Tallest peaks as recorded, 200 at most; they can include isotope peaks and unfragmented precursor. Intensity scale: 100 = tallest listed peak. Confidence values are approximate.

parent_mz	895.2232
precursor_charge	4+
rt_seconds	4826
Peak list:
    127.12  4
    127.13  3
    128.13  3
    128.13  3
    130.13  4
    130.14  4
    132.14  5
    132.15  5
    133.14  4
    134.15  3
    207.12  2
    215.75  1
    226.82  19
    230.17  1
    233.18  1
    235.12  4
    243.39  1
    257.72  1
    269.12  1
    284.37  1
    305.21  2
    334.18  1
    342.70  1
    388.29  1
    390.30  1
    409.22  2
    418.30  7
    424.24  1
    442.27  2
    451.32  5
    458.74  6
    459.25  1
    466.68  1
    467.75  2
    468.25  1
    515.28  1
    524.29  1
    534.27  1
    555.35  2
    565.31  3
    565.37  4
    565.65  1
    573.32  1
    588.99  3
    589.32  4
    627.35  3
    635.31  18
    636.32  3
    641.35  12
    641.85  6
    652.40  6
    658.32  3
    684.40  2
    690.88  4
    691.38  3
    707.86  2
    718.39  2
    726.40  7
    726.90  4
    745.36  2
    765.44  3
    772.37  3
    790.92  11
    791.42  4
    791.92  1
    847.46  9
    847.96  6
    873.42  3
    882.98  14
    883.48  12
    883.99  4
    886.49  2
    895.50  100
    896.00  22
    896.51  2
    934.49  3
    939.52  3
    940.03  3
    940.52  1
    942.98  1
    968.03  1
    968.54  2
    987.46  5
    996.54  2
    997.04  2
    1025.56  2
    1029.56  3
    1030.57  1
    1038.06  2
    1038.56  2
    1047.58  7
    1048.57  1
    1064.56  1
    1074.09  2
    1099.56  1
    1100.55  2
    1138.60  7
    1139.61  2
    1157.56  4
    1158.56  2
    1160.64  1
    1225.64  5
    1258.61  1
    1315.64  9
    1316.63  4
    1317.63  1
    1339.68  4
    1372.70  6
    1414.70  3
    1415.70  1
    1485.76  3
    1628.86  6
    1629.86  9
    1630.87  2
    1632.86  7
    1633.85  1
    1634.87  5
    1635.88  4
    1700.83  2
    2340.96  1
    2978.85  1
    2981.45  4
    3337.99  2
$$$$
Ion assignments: 127.12 reporter, 127.13 reporter, 128.13 reporter, 128.13 reporter, 130.13 reporter, 130.14 reporter, 132.14 reporter, 132.15 reporter, 133.14 reporter, 134.15 reporter, 207.12 int. PH-CO, 235.12 int. PH, 305.21 cleaved tag, 334.18 int. PHV, 342.70 b3²⁺, 409.22 y3, 424.24 b4²⁺, 442.27 b1, 458.74 b5-H2O²⁺, 459.25 b5-H2O²⁺ isotope, 467.75 b5²⁺, 468.25 b5²⁺ isotope, 515.28 b6-H2O²⁺, 524.29 b6²⁺, 534.27 int. PHVAE, 555.35 b2, 565.31 b12³⁺, 565.65 b12³⁺ isotope, 588.99 b13³⁺, 589.32 b13³⁺ isotope, 635.31 y5, 636.32 y5 isotope, 641.35 b8²⁺, 641.85 b8²⁺ isotope, 658.32 y12²⁺, 684.40 b3, 690.88 b9²⁺, 691.38 b9²⁺ isotope, 707.86 y13²⁺, 726.40 b10²⁺, 726.90 b10²⁺ isotope, 772.37 y6, 790.92 b11²⁺, 791.42 b11²⁺ isotope, 791.92 b11²⁺ 2nd isotope, 847.46 b4, 873.42 y7, 882.98 b13²⁺, 883.48 b13²⁺ isotope, 883.99 b13²⁺ 2nd isotope, 934.49 b5, 939.52 b14²⁺, 940.03 b14²⁺ isotope, 942.98 y19²⁺, 968.03 b15²⁺, 968.54 b15²⁺ isotope, 987.46 y8, 996.54 b16²⁺, 997.04 b16²⁺ isotope, 1029.56 b6-H2O, 1030.57 b6-H2O isotope, 1038.06 b17-H2O²⁺, 1038.56 b17-H2O²⁺ isotope, 1047.58 b6, 1048.57 b6 isotope, 1099.56 y22²⁺, 1100.55 y9, 1157.56 y10, 1158.56 y10 isotope, 1160.64 b20²⁺, 1258.61 y11, 1315.64 y12, 1414.70 y13, 1415.70 y13 isotope, 1485.76 y14, 1700.83 y17
Plausible peptides:
* (+304.21)-HIEYSLPHVAELALGGTAVGTGLNTHPEYAR: very strong, 99%
PTMs: a TMTpro tag on the N-terminus | Chemical formula: C154[13C]7H250N42[15N]2O48 | Monoisotopic mass: 3576.8650 Da | Bond coverage: 26 of 30 | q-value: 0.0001 | Neutral mass: 3576.864 Da | Order not fixed by the main ion series: P7-H8, P27-E28, Y29-R31

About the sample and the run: For digestion, trypsin was used. Instrument = Orbitrap Fusion Lumos.